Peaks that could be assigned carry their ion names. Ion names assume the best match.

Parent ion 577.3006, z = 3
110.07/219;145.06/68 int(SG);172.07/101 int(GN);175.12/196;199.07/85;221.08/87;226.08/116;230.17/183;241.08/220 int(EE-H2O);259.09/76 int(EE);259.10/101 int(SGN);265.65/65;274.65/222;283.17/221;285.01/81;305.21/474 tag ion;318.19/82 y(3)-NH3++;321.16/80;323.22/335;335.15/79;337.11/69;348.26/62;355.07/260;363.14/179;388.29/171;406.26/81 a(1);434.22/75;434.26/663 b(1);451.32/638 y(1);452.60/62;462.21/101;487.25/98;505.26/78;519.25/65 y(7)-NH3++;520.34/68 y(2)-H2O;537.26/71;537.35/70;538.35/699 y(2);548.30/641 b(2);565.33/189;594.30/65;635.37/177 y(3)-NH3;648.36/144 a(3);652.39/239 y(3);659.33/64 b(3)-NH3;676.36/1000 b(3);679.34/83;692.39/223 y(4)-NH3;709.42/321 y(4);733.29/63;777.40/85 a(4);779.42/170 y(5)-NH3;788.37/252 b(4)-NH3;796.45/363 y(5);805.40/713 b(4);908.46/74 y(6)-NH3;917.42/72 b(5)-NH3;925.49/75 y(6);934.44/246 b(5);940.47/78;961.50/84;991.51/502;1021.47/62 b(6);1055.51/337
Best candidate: (+304.21)-ENQEESGNSK(+304.21) 0.99
Modifications: a TMTpro tag on the N-terminus and a TMTpro tag on K10; Cleavages seen: 9 of 9; Source protein: Ermin (Ermn, Q5RJL0); Species: Rattus norvegicus; Order not shown by the fragments: none

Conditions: The origin of the sample is Rattus norvegicus. Sample conditions: material: hippocampus; time: aged (70 weeks old at start); extract: phosphopeptide enrichment; tmt mix: ethanol gavage and water gavage rats; fraction: 11. Digestion of the proteins employed trypsin. Mass spectrometer: Q Exactive HF.